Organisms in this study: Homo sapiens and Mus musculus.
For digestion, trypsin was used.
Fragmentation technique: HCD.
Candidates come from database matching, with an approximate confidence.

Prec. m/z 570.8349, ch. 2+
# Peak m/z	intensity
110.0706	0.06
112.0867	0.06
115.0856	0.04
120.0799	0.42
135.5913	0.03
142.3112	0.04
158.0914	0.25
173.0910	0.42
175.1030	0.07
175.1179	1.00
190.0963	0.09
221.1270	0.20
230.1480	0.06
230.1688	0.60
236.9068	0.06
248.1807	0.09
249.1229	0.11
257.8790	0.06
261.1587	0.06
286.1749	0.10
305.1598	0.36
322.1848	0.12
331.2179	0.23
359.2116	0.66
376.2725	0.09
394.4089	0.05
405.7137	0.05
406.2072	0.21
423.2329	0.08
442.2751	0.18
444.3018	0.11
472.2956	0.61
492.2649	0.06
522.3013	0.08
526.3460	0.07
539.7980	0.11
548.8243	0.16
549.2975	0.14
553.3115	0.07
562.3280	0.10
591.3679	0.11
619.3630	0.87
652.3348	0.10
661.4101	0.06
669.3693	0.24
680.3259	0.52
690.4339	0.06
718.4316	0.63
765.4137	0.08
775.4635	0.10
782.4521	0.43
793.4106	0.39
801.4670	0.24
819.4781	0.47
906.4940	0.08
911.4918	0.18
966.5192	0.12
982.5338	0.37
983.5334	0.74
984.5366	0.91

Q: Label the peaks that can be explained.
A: Imm-R-NH3 (112.09), Imm-F (120.08), y1-NH3+ (158.09), y1+ (175.12), TF-CO internal (221.13), tag ion (230.17), TF internal (249.12), IF internal (261.16), y2-NH3+ (305.16), y2+ (322.18), a1+ (331.22), b1+ (359.21), y3-NH3+ (406.21), y3+ (423.23), a2+ (444.30), b2+ (472.30), y4+ (522.30), a3+ (591.37), b3+ (619.36), y5+ (669.37), a4+ (690.43), b4+ (718.43), y6+ (782.45), b5-H2O+ (801.47), b5+ (819.48)

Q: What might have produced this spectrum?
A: [TMT6plex]-EIFVTFR, probability 0.99

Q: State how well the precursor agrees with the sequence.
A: The m/z should be 570.8344 in theory, so the error is +0.9 ppm.

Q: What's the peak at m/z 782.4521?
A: m/z 782.4521 corresponds to y6+, i.e. the last 6 residues (IFVTFR), charge 1+.

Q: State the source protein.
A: DnaJ homolog subfamily A member 3, mitochondrial (Dnaja3, Q99M87, Mus musculus), residues 326 to 332.

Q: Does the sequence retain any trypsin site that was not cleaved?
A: Zero missed sites.